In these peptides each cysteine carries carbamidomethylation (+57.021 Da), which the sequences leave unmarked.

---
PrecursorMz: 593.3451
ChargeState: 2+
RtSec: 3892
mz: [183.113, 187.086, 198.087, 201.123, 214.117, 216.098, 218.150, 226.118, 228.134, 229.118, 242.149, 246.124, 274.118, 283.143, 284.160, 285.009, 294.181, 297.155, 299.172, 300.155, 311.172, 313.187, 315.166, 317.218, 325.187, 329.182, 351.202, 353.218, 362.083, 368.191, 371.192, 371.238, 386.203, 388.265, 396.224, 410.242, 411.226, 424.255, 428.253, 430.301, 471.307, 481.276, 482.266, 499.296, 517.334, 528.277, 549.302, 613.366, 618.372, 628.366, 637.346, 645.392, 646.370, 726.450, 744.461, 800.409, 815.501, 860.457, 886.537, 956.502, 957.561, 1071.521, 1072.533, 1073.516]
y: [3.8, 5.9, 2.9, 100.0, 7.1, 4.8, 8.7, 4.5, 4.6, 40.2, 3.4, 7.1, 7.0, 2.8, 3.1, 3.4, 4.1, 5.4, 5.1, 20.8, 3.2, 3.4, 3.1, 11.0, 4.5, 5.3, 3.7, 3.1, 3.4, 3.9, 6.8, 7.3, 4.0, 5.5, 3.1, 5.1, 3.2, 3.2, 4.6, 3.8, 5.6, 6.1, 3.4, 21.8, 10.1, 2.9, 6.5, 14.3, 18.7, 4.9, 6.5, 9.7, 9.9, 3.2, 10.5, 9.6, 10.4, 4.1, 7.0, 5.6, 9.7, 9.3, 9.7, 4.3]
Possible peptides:
  DIAAAVQSLVAK (99%)
Molecular formula: C52H92N14O17; Calculated monoisotopic mass: 1184.6765 Da; Share of listed intensity explained: 56%; Cleavages seen: 9 of 11; Source protein: Uncharacterized protein (LMXM_13_1600, E9API4); Protein positions: 970-981; Protein's organism: Leishmania mexicana
Matched peaks:
198.087	int QS-H2O
201.123	a_2
214.117	int AAA
216.098	int QS
218.150	y_2
228.134	int VQ
229.118	b_2
242.149	int AAV
297.155	int VQS-H2O
299.172	int AVQ
300.155	b_3
311.172	int QSL-H2O
313.187	int AAAV
315.166	int VQS
317.218	y_3
329.182	int QSL
371.192	b_4
386.203	int AVQS
428.253	int VQSL
430.301	y_4
517.334	y_5
628.366	y_6-NH3
645.392	y_6
726.450	y_7-H2O
744.461	y_7
815.501	y_8
886.537	y_9

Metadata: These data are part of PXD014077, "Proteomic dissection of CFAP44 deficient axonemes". In terms of species, the sample is from Leishmania mexicana MHOM/GT/2001/U1103. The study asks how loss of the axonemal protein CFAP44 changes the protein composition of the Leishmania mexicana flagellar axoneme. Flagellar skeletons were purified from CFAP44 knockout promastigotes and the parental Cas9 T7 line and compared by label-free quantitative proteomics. Proteolytic enzyme: trypsin. Note that the data were acquired on Q Exactive with HCD fragmentation.